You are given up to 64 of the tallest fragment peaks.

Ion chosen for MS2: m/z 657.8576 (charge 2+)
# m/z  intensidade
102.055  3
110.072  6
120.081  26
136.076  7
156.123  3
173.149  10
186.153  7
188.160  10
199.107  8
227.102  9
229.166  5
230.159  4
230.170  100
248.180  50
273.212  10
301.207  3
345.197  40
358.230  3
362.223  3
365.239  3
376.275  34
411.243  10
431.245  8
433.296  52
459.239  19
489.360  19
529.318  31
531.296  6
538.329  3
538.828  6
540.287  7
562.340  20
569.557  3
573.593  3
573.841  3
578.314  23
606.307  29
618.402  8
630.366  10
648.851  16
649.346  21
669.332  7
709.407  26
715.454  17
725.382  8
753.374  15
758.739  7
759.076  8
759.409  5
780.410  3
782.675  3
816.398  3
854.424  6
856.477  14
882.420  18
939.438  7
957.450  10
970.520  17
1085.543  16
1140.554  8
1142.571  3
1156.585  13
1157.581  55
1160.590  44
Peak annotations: y(1) = 376.28, y(2) = 433.30, y(3) = 562.34, y(4) = 709.41, y(5) = 856.48, y(6) = 970.52, b(1) = 345.20, b(2) = 459.24, b(3) = 606.31, b(4) = 753.37, b(5) = 882.42, b(6) = 939.44, a(2) = 431.25, a(3) = 578.31, a(4) = 725.38, a(5) = 854.42, parent-H2O++ = 648.85, parent-NH3++ = 649.35, immonium E = 102.06, immonium F = 120.08, tag ion = 230.17
Candidate: (+229.16)-DNFFEGK(+229.16) - 99%
Mods: a TMT 6/10/11-plex tag on the N-terminus and a TMT 6/10/11-plex tag on K7 | Precursor error: -1.1 ppm | Matched intensity: 53% | Backbone bonds with an ion: 6 of 6 | From protein: Glycogen phosphorylase, muscle form (PYGM, P00489) | Specificity: one end was not made by the enzyme | Order not fixed by the main ion series: none

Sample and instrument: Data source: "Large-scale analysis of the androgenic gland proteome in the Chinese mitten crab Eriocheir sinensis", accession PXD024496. Species of origin: Eriocheir sinensis. Sample details: material: androgenic gland. Cleavage enzyme: trypsin. Which instrument and fragmentation? Q Exactive HF and HCD.